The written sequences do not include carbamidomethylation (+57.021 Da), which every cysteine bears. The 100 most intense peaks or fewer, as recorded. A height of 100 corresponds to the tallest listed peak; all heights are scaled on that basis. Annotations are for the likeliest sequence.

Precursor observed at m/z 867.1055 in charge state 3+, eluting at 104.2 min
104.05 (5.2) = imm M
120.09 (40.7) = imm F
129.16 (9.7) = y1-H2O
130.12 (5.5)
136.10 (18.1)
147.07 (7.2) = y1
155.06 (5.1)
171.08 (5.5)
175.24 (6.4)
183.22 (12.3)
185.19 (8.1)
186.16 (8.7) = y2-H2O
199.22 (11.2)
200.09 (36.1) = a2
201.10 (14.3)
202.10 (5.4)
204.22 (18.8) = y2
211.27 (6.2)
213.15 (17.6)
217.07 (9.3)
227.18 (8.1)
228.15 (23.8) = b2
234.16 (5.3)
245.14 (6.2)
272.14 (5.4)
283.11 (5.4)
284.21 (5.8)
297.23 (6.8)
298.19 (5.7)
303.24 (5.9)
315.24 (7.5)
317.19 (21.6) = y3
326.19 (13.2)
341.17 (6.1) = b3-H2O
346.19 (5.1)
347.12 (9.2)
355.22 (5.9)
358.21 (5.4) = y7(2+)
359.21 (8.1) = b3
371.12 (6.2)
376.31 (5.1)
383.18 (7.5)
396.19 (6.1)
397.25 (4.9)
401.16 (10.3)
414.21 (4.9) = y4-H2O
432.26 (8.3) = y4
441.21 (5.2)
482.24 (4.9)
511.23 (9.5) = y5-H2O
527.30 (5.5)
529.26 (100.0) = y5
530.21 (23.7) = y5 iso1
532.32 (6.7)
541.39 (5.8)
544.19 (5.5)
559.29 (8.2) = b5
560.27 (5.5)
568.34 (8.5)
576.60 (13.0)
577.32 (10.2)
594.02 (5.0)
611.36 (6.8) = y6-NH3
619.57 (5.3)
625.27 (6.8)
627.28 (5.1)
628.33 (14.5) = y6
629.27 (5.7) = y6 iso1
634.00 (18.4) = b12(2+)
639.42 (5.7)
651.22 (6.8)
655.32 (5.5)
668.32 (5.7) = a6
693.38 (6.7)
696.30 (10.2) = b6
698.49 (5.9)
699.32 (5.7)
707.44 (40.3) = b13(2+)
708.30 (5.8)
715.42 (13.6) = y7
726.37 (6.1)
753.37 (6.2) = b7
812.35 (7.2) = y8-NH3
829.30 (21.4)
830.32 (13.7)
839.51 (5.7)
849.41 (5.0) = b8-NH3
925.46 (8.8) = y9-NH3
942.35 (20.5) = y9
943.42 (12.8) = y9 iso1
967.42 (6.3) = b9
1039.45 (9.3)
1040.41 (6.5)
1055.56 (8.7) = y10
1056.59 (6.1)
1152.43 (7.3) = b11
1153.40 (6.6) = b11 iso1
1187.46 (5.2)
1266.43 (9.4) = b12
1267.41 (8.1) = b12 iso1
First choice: NIMEAHGLTNANFMIINSVPDLGK [99%]
Modifications: none
Elemental formula: C113H183N31O35S2
Mass error: +0.5 ppm
Matched intensity: 55%
Cleavages seen: 18 of 23
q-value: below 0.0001
Protein: Uncharacterized protein (SPN3US_0022, G5DEB5)
Residues: 150-173
Protein's organism: Salmonella phage
Measured neutral mass: 2598.295 Da

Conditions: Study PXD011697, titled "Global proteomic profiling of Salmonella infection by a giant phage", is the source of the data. The sample derives from Salmonella phage SPN3US. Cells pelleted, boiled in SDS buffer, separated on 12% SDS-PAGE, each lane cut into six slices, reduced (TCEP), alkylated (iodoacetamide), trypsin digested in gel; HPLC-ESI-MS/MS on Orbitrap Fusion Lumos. Sample details: material: cells; medium: M9CA medium with glucose. The protein sample was treated with trypsin for digestion. Instrument: Orbitrap Fusion Lumos. MS2 resolution: low (0.5 m/z tolerance).